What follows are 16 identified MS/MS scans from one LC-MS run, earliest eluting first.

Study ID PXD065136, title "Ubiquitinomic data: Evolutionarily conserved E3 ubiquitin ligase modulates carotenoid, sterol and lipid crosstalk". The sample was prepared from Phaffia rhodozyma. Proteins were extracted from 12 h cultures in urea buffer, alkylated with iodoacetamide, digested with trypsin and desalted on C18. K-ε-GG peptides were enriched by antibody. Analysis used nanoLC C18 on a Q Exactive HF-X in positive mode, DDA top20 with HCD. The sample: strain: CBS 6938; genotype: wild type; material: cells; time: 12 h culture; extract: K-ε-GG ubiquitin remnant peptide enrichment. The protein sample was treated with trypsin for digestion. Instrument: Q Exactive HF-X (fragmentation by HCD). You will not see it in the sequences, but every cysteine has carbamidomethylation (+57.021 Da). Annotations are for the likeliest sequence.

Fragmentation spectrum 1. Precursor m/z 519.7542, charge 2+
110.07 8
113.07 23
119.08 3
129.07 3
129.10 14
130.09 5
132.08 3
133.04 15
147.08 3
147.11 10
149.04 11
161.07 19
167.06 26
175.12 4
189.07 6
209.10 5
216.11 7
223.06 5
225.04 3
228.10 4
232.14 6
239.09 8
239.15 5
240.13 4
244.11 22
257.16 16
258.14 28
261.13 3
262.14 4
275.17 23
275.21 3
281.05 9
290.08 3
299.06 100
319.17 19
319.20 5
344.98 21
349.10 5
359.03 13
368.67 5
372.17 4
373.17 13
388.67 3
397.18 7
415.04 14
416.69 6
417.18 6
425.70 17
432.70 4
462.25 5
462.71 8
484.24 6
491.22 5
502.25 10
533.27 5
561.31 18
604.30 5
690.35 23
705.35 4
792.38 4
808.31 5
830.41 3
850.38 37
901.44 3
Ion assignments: [(147.11, "y1+"), (830.41, "y6+"), (901.44, "y7+"), (209.10, "b2+"), (129.10, "y1-H2O+"), (130.09, "y1-NH3+"), (110.07, "imm H")]
Shortlist:
  HANKDYYK (strong)
PTMs: none; Calculated mass: 1037.4930 Da; Explained intensity: 7%; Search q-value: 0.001; Measured neutral mass: 1037.494 Da; Order taken from the database: N3-Y7

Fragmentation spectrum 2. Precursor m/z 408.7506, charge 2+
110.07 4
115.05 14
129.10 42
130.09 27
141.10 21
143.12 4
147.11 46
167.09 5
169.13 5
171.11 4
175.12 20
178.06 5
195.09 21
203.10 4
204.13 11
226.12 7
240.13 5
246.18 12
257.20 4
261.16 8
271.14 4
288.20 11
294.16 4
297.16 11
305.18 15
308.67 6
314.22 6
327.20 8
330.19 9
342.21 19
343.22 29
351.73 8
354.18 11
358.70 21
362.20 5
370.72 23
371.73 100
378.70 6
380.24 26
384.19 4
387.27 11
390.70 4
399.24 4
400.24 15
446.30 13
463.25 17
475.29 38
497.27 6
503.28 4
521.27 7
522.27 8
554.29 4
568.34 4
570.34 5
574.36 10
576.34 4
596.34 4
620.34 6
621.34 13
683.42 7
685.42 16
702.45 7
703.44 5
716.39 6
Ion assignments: [(147.11, "y1+"), (204.13, "y2+"), (305.18, "y3+"), (475.29, "y5+"), (574.36, "y6+"), (342.21, "b2+"), (399.24, "b3+"), (129.10, "y1-H2O+"), (130.09, "y1-NH3+"), (596.34, "b5-NH3+"), (314.22, "a2+"), (400.24, "precursor-NH3++")]
Shortlist:
  K(gg)VGITGK (very strong)
PTMs: a diglycine remnant of ubiquitin on K1; Calculated mass: 815.4865 Da; Explained intensity: 29%; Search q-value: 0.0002; Measured neutral mass: 815.487 Da; Order taken from the database: none

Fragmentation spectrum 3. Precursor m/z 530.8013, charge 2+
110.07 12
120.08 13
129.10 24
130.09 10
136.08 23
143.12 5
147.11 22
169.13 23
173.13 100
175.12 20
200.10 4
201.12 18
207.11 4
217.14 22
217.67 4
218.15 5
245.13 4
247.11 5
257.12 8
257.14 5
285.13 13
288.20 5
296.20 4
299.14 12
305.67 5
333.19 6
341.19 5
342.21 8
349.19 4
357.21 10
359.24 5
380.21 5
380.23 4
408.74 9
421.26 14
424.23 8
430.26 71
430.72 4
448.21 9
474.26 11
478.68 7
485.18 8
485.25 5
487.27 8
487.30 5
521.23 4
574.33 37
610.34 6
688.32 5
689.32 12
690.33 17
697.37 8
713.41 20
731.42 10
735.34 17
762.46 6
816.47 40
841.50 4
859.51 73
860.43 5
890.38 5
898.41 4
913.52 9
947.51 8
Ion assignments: [(175.12, "y1+"), (288.20, "y2+"), (359.24, "y3+"), (574.33, "y5+"), (816.47, "y6+"), (408.74, "y6++"), (947.51, "y7+"), (474.26, "y7++"), (245.13, "b2+"), (487.27, "b3+"), (342.21, "y3-NH3+"), (217.14, "a2+")]
Shortlist:
  LMK(gg)SQALR (very strong)
PTMs: a diglycine remnant of ubiquitin on K3; Calculated mass: 1059.5859 Da; Explained intensity: 20%; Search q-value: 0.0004; Measured neutral mass: 1059.588 Da; Order taken from the database: S4-Q5

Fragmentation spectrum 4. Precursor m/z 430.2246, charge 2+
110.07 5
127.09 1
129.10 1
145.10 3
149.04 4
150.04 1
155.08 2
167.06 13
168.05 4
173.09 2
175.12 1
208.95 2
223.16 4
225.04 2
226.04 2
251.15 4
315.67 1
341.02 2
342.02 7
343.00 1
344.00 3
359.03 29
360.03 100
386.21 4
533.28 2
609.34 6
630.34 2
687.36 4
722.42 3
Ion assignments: [(175.12, "y1+"), (386.21, "y3+"), (533.28, "y4+"), (630.34, "y5+"), (315.67, "y5++"), (687.36, "y6+"), (173.09, "b2+"), (155.08, "b2-H2O+"), (145.10, "a2+")]
Shortlist:
  TAGPFPNR (strong)
PTMs: none; Calculated mass: 858.4348 Da; Explained intensity: 9%; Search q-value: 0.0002; Measured neutral mass: 858.435 Da; Order taken from the database: T1-A2, P6-N7

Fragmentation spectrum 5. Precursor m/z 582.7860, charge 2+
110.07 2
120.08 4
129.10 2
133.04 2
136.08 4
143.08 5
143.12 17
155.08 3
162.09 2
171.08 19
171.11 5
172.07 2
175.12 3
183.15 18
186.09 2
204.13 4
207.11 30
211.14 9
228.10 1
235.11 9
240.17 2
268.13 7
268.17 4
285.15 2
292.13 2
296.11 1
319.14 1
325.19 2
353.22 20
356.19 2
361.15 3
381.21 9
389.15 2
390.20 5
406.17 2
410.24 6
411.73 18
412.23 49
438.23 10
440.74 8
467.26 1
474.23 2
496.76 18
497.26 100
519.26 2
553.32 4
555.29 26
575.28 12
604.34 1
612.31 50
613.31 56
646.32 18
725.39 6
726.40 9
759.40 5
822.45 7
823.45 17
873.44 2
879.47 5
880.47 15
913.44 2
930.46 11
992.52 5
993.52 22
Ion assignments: [(204.13, "y2+"), (390.20, "y4+"), (575.28, "y6+"), (646.32, "y7+"), (759.40, "y8+"), (873.44, "y9+"), (930.46, "y10+"), (235.11, "b2+"), (292.13, "b3+"), (406.17, "b4+"), (519.26, "b5+"), (129.10, "y1-H2O+"), (913.44, "y10-NH3+"), (389.15, "b4-NH3+"), (207.11, "a2+"), (120.08, "imm F")]
Shortlist:
  SFGNLAGQGEGK (very strong)
PTMs: none; Calculated mass: 1163.5571 Da; Explained intensity: 16%; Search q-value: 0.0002; Measured neutral mass: 1163.557 Da; Order taken from the database: S1-F2, G7-Q8, G9-E10, G11-K12

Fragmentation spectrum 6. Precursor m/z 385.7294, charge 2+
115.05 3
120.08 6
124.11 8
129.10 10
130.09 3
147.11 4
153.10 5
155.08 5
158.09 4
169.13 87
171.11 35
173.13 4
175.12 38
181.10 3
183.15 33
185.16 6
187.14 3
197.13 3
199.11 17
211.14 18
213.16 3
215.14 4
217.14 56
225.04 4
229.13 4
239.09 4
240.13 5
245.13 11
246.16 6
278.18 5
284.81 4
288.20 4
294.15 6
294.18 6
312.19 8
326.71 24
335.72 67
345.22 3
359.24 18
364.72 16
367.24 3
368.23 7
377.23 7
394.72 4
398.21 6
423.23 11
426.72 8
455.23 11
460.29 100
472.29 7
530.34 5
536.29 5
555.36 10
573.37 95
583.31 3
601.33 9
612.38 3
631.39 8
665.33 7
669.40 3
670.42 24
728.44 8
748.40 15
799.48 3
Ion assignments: [(175.12, "y1+"), (288.20, "y2+"), (345.22, "y3+"), (555.36, "y5+"), (278.18, "y5++"), (612.38, "y6+"), (669.40, "y7+"), (158.09, "y1-NH3+")]
Shortlist:
  TGGPLGIR (strong)
PTMs: none; Calculated mass: 769.4446 Da; Explained intensity: 8%; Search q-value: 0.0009; Measured neutral mass: 769.444 Da; Order taken from the database: P4-L5

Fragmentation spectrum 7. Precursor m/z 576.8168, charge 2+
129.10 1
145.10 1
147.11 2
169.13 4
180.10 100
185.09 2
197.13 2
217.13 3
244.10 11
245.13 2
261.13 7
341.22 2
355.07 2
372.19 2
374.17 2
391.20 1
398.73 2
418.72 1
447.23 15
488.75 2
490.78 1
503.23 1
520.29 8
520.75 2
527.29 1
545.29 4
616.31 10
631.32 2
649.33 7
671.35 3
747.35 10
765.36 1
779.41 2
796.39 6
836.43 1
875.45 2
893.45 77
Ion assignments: [(147.11, "y1+"), (341.22, "y3+"), (398.73, "y8++"), (490.78, "y10++"), (129.10, "y1-H2O+"), (145.10, "a2+")]
Shortlist:
  TAPSPSSLAPPK (strong)
PTMs: none; Calculated mass: 1151.6186 Da; Explained intensity: 3%; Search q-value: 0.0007; Measured neutral mass: 1151.619 Da; Order taken from the database: T1-A2, P3-S4, P5-A9

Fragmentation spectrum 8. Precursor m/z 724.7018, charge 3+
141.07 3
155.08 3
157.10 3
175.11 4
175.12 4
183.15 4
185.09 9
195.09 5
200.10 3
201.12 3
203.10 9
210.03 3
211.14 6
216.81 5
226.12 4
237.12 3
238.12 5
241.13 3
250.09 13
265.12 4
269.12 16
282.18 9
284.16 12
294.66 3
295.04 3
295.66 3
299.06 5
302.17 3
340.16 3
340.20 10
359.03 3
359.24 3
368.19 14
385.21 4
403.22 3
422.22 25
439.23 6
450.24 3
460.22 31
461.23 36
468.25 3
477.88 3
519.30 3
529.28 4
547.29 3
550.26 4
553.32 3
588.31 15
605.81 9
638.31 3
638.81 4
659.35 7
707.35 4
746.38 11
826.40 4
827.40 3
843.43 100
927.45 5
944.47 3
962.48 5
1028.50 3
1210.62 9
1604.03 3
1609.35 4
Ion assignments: [(175.12, "y1+"), (588.31, "y5+"), (294.66, "y5++"), (659.35, "y6+"), (746.38, "y7+"), (843.43, "y8+"), (422.22, "y8++"), (1210.62, "y12+"), (605.81, "y12++"), (203.10, "b2+"), (302.17, "b3+"), (403.22, "b4+"), (962.48, "b10+"), (826.40, "y8-NH3+"), (927.45, "y19-NH3++"), (185.09, "b2-H2O+"), (284.16, "b3-H2O+"), (385.21, "b4-H2O+"), (944.47, "b10-H2O+"), (175.11, "a2+"), (155.08, "internal-PG"), (200.10, "internal-AQ"), (201.12, "internal-TV"), (226.12, "internal-PQ"), (269.12, "internal-PGN"), (340.16, "internal-APGN"), (368.19, "internal-AQAP")]
Shortlist:
  TTVTTTSAQAPGNVPSAPQSTR (strong)
PTMs: none; Calculated mass: 2171.0818 Da; Explained intensity: 58%; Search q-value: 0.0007; Measured neutral mass: 2171.084 Da; Order taken from the database: T5-A10, P11-V14, P18-T21

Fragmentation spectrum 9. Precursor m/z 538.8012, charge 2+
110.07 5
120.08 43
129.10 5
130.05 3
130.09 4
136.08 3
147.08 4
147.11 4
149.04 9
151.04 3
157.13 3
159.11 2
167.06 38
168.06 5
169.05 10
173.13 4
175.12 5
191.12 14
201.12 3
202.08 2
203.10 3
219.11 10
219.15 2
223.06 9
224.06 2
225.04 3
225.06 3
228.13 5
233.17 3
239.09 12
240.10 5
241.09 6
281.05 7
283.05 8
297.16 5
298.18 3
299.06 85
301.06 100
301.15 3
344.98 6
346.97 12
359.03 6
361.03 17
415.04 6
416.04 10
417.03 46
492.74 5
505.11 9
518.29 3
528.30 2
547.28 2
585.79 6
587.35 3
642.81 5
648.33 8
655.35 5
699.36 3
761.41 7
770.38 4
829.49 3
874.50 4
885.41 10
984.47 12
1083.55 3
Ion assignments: [(175.12, "y1+"), (547.28, "y5+"), (648.33, "y6+"), (761.41, "y7+"), (874.50, "y8+"), (203.10, "b2+"), (298.18, "b3-H2O+")]
Shortlist:
  TTILTASVDR (strong)
PTMs: none; Calculated mass: 1075.5873 Da; Explained intensity: 5%; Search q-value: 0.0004; Measured neutral mass: 1075.588 Da; Order taken from the database: A6-D9

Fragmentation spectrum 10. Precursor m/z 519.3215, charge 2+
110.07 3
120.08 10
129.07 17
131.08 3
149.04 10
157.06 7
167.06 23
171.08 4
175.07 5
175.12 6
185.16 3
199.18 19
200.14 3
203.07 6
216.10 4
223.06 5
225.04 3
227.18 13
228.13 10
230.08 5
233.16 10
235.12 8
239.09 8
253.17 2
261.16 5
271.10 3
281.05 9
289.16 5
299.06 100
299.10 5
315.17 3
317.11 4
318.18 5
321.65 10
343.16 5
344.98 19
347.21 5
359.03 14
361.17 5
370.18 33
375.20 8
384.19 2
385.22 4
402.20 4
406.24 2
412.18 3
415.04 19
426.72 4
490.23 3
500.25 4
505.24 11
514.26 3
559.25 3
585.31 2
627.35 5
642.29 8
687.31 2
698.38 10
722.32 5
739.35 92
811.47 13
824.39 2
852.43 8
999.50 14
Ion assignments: [(385.22, "y3+"), (514.26, "y4+"), (627.35, "y5+"), (698.38, "y6+"), (811.47, "y7+"), (406.24, "y7++"), (227.18, "b2+"), (199.18, "a2+"), (110.07, "imm H")]
Shortlist:
  LLLAIEHTK (strong)
PTMs: none; Calculated mass: 1036.6281 Da; Explained intensity: 11%; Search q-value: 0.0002; Measured neutral mass: 1036.628 Da; Order taken from the database: H7-K9
Likely co-fragmented peptide: GASDGGIFIPHSENR, charge 3, m/z 519.59; its peaks: b2+ 129.07, y1+ 175.12, b3+ 216.10, y2+ 289.16, y4+ 505.24, y5+ 642.29, y6+ 739.35, y7+ 852.43, y8+ 999.50

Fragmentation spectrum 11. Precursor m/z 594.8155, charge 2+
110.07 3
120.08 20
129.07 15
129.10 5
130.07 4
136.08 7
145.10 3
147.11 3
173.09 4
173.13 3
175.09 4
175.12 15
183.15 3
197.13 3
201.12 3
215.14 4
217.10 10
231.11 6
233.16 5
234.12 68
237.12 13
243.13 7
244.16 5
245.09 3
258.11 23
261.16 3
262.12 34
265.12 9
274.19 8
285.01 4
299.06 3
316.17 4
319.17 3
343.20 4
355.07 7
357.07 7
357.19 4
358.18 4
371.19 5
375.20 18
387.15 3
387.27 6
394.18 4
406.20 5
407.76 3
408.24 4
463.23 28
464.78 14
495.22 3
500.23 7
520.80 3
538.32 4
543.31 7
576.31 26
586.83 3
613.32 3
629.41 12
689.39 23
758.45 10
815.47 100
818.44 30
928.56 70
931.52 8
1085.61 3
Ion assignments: [(175.12, "y1+"), (319.17, "y3+"), (406.20, "y4+"), (463.23, "y5+"), (576.31, "y6+"), (689.39, "y7+"), (818.44, "y8+"), (931.52, "y9+"), (129.07, "b2+"), (258.11, "b3+"), (371.19, "b4+"), (500.23, "b5+"), (613.32, "b6+"), (343.20, "a4+")]
Shortlist:
  GAEIEIIGSGSR (very strong)
PTMs: none; Calculated mass: 1187.6146 Da; Explained intensity: 26%; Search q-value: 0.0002; Measured neutral mass: 1187.616 Da; Order taken from the database: G1-A2, G10-S11

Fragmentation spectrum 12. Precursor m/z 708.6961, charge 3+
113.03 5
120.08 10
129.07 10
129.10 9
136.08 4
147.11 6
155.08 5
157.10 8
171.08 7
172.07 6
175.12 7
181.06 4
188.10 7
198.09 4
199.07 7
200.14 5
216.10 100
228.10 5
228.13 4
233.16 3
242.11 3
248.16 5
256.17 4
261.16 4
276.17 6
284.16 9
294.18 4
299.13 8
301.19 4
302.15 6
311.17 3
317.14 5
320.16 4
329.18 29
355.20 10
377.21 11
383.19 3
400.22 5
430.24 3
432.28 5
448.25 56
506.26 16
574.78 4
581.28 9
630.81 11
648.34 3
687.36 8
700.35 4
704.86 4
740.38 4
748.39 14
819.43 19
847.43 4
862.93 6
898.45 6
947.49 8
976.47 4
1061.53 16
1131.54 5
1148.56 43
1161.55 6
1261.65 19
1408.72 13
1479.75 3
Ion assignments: [(175.12, "y1+"), (276.17, "y2+"), (377.21, "y3+"), (506.26, "y4+"), (748.39, "y5+"), (819.43, "y6+"), (947.49, "y7+"), (1061.53, "y8+"), (1148.56, "y9+"), (574.78, "y9++"), (1261.65, "y10+"), (1408.72, "y11+"), (704.86, "y11++"), (1479.75, "y12+"), (740.38, "y12++"), (862.93, "y15++"), (898.45, "y16++"), (216.10, "b2+"), (329.18, "b3+"), (400.22, "b4+"), (1131.54, "y9-NH3+"), (198.09, "b2-H2O+"), (199.07, "b2-NH3+"), (311.17, "b3-H2O+"), (383.19, "b4-NH3+"), (188.10, "a2+"), (301.19, "a3+"), (129.07, "internal-AG"), (200.14, "internal-NL-CO"), (228.13, "internal-NL"), (233.16, "internal-FL-CO"), (261.16, "internal-FL"), (302.15, "internal-TAF-H2O"), (317.14, "internal-AGST"), (320.16, "internal-TAF"), (120.08, "imm F")]
Shortlist:
  TNLAGSTAFLSNQAK(gg)ETTR (very strong)
PTMs: a diglycine remnant of ubiquitin on K15; Calculated mass: 2123.0607 Da; Explained intensity: 66%; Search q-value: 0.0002; Measured neutral mass: 2123.066 Da; Order taken from the database: T1-N2, G5-T7

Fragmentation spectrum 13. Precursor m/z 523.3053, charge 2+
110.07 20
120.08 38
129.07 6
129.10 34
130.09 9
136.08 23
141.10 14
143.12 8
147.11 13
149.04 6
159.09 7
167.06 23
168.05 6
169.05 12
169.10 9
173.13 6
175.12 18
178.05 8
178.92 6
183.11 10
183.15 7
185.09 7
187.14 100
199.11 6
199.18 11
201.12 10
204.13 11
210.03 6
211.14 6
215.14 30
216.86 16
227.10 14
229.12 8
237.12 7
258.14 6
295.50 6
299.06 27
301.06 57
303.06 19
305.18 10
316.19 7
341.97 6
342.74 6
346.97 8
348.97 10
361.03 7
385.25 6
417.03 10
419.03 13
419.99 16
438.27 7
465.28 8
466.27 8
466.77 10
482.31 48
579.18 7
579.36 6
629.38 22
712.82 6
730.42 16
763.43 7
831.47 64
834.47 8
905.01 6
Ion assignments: [(175.12, "y1+"), (385.25, "y3+"), (482.31, "y4+"), (629.38, "y5+"), (730.42, "y6+"), (831.47, "y7+"), (215.14, "b2+"), (316.19, "b3+"), (465.28, "y4-NH3+"), (187.14, "a2+"), (120.08, "imm F")]
Shortlist:
  TITTFPPLR (very strong)
PTMs: none; Calculated mass: 1044.5968 Da; Explained intensity: 38%; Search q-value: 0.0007; Measured neutral mass: 1044.596 Da; Order taken from the database: T1-I2, P7-L8

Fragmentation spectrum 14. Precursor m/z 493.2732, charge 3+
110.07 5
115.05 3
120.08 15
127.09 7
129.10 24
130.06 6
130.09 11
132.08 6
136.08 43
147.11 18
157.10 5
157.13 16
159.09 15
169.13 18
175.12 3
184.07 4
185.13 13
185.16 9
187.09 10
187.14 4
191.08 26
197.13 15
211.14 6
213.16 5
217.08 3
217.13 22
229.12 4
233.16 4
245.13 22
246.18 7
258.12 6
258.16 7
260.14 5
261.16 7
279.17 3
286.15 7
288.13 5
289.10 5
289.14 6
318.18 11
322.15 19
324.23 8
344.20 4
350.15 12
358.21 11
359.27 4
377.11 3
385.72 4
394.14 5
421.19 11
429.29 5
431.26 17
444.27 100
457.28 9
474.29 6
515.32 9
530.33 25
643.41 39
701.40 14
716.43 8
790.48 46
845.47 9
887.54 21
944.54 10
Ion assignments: [(147.11, "y1+"), (246.18, "y2+"), (359.27, "y3+"), (474.29, "y4+"), (716.43, "y5+"), (845.47, "y6+"), (944.54, "y7+"), (350.15, "b2+"), (421.19, "b3+"), (129.10, "y1-H2O+"), (130.09, "y1-NH3+"), (322.15, "a2+"), (136.08, "imm Y"), (159.09, "imm W")]
Shortlist:
  YWALVEK(gg)DLVK (very strong)
PTMs: a diglycine remnant of ubiquitin on K7; Calculated mass: 1476.7977 Da; Explained intensity: 24%; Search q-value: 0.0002; Measured neutral mass: 1476.798 Da; Order taken from the database: Y1-W2
Likely co-fragmented peptide: VPFLVLGNK, charge 2, m/z 493.81; its peaks: b2+ 197.13, y2+ 261.16, y3+ 318.18, b3+ 344.20, y4+ 431.26, b4+ 457.28, y5+ 530.33, y6+ 643.41, y7+ 790.48, y8+ 887.54

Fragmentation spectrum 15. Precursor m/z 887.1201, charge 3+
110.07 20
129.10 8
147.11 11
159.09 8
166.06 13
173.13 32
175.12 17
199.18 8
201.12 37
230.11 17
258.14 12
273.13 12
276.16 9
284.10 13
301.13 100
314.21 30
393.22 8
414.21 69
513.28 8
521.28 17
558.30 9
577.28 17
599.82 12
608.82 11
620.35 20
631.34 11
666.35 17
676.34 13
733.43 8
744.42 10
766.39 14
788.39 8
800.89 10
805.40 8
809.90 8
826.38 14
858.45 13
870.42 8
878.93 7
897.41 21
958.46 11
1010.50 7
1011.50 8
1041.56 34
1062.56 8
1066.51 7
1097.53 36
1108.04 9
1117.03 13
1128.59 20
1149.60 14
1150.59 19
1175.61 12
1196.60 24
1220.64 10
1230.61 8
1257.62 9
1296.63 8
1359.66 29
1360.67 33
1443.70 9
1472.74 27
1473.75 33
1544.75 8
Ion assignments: [(147.11, "y1+"), (276.16, "y2+"), (631.34, "y6+"), (744.42, "y7+"), (1041.56, "y10+"), (521.28, "y10++"), (1128.59, "y11+"), (1257.62, "y12+"), (1443.70, "y13+"), (1544.75, "y14+"), (1066.51, "y19++"), (1117.03, "y20++"), (201.12, "b2+"), (314.21, "b3+"), (558.30, "b10++"), (608.82, "b11++"), (766.39, "b13++"), (809.90, "b14++"), (958.46, "b17++"), (129.10, "y1-H2O+"), (258.14, "y2-H2O+"), (1108.04, "y20-H2O++"), (599.82, "b11-H2O++"), (800.89, "b14-H2O++"), (173.13, "a2+"), (110.07, "imm H"), (159.09, "imm W")]
Shortlist:
  SILLTHQQHGTWESPAEIANAVEK (very strong)
PTMs: none; Calculated mass: 2658.3402 Da; Explained intensity: 36%; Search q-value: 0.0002; Measured neutral mass: 2658.338 Da; Order taken from the database: S1-I2, H6-G10, P15-E17, A19-V22

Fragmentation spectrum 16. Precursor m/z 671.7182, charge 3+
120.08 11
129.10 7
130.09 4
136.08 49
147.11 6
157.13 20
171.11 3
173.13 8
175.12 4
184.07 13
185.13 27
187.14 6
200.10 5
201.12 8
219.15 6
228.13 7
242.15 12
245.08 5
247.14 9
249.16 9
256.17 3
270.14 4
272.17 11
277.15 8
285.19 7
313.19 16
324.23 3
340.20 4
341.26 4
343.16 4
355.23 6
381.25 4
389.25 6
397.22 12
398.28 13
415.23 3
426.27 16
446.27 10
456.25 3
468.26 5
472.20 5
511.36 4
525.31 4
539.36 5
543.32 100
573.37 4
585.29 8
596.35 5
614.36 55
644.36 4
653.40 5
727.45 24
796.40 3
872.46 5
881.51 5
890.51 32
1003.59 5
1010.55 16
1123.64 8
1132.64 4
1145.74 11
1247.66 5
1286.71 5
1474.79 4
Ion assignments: [(147.11, "y1+"), (389.25, "y2+"), (446.27, "y3+"), (543.32, "y4+"), (272.17, "y4++"), (614.36, "y5+"), (727.45, "y6+"), (890.51, "y7+"), (1003.59, "y8+"), (1132.64, "y9+"), (1247.66, "y10+"), (1474.79, "y13+"), (185.13, "b2+"), (256.17, "b3+"), (313.19, "b4+"), (426.27, "b5+"), (539.36, "b6+"), (653.40, "b8+"), (881.51, "b10+"), (1010.55, "b11+"), (1123.64, "b12+"), (1286.71, "b13+"), (129.10, "y1-H2O+"), (130.09, "y1-NH3+"), (525.31, "y4-H2O+"), (157.13, "a2+"), (285.19, "a4+"), (398.28, "a5+"), (511.36, "a6+"), (171.11, "internal-GI"), (200.10, "internal-AAG"), (228.13, "internal-LGG"), (242.15, "internal-AGI"), (245.08, "internal-DE"), (249.16, "internal-IY-CO"), (277.15, "internal-IY"), (343.16, "internal-GGLD"), (355.23, "internal-AGIL"), (397.22, "internal-PGK(gg)"), (468.26, "internal-APGK(gg)"), (136.08, "imm Y")]
Shortlist:
  LAAGILGGLDEIYIAPGK(gg)K (very strong)
PTMs: a diglycine remnant of ubiquitin on K18; Calculated mass: 2012.1306 Da; Explained intensity: 80%; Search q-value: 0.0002; Measured neutral mass: 2012.133 Da; Order taken from the database: L1-A2